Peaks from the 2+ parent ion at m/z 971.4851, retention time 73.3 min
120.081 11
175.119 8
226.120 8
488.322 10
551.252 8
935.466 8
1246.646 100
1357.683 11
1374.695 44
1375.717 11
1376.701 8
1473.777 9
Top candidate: GPANEVQPTLMNSDLLSR, high, 90%
Modified residues: none
Calculated mass: 1940.9626 Da
Precursor mass error: -3.6 ppm
Matched intensity: 87%
Cleavages seen: 7 of 17
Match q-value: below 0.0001
From protein: Golgin candidate 6 (A0A3Q7IQD1)
Species: Solanum lycopersicum
Measured neutral mass: 1940.956 Da
Stretches of unproven order: G1-A3, N4-E5, P8-L10, M11-D14, L15-S17
Labelled peaks: 175.12 y1, 488.32 y4, 935.47 y8, 1246.65 y11, 1374.70 y12, 1473.78 y13, 226.12 b3, 1357.68 y12-NH3, 551.25 b6-NH3

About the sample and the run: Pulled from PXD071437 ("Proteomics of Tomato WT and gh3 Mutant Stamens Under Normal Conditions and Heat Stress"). Origin (species): Solanum lycopersicum. Experimental condition: strain: Micro-Tom; material: stamens from 10 mm floral buds. Cleaved with trypsin. Acquisition instrument: Q Exactive.